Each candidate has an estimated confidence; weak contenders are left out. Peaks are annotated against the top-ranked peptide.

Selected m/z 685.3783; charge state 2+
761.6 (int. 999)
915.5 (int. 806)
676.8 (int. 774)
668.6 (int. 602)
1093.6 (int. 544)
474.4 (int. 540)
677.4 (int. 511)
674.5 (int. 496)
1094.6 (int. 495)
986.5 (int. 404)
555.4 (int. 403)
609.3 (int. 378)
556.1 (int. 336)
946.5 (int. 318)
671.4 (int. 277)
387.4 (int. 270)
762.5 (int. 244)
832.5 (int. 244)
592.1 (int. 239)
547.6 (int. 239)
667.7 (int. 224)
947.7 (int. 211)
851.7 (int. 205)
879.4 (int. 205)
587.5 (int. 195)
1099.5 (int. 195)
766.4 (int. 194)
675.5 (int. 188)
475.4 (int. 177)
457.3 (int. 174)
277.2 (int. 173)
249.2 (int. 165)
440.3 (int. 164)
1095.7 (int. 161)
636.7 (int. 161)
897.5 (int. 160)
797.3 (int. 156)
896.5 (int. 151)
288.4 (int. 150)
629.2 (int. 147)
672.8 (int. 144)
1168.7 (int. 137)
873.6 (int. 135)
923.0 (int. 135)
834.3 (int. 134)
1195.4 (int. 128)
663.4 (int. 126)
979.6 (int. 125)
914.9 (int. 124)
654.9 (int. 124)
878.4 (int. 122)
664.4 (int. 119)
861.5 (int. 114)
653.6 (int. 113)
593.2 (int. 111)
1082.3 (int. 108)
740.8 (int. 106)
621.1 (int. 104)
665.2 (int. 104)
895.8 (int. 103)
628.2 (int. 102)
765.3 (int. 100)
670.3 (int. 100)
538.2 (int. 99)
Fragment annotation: y2 +LR = 288.4; y3 +V = 387.4; y4 +S = 474.4; y5 +L = 587.5; y6 +S = 674.5; y7 +S = 761.6; y8 +A = 832.5; y9 +N = 946.5; y10 +F = 1093.6; y10^2 = 547.6; b2 +IY = 277.2; b4 +FN = 538.2; b5 +A = 609.3; b8 +SSL = 896.5; y4-NH3 = 457.3; b7-H2O = 765.3; b7-NH3 = 766.4; b8-H2O = 878.4; b8-NH3 = 879.4; a2 = 249.2; parent-H2O^2 = 676.8; y4 iso1 = 475.4; y6 iso1 = 675.5; y7 iso1 = 762.5; y9 iso1 = 947.7
Sequence: IYFNASSLSVLR [secure]
Molecular formula: C63H100N16O18; Calculated mass: 1368.7402 Da; Mass error: +1.4 ppm; Share of listed intensity explained: 47%; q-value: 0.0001; Order not shown by the fragments: I1-Y2, L11-R12

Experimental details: Species listed for the study: Bathymodiolus thermophilus and Bathymodiolus azoricus. Recorded for this sample: material: gill tissue. Cleavage enzyme: trypsin. Fragments were measured at unit resolution, so match them within 0.5 m/z.